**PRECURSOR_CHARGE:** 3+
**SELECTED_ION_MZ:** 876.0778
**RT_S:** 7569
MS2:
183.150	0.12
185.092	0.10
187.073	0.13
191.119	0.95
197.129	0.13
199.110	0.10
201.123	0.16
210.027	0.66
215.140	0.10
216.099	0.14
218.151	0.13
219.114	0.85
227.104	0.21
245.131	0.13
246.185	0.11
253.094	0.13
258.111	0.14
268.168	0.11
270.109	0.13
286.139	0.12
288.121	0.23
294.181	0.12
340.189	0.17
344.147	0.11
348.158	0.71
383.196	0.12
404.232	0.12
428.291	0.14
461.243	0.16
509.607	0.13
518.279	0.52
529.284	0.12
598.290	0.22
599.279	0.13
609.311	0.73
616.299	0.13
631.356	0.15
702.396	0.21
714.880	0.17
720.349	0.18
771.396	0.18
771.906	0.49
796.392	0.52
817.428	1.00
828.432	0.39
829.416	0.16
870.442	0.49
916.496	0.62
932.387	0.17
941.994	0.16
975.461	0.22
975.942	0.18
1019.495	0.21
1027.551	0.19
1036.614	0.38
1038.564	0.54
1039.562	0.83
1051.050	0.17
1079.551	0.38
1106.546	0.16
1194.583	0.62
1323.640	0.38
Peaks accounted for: 218.151 y2+ +AK, 404.232 y3+ +W, 518.279 y4+ +N, 631.356 y5+ +L, 702.396 y6+ +A, 817.428 y7+ +D, 916.496 y8+ +V, 1079.551 y9+ +Y, 1194.583 y10+ +D, 1323.640 y11+ +E, 187.073 b2+ +GE, 288.121 b3+ +T, 616.299 b6+ +INT, 201.123 y2-NH3+, 270.109 b3-H2O+, 383.196 b4-H2O+, 598.290 b6-H2O+, 599.279 b6-NH3+, 344.147 int(VED)
Peptide: GETINTPSMLC(cam)VEDYVDALNWAK
Conf.: very strong, 99%
Mods: carbamidomethylation on C11; Formula: C114H176N28O39S2; Calculated mass: 2625.2091 Da; Precursor mass error: +0.9 ppm; Share of listed intensity explained: 31%

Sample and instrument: Digestion enzyme: trypsin. Acquisition was done on Q Exactive.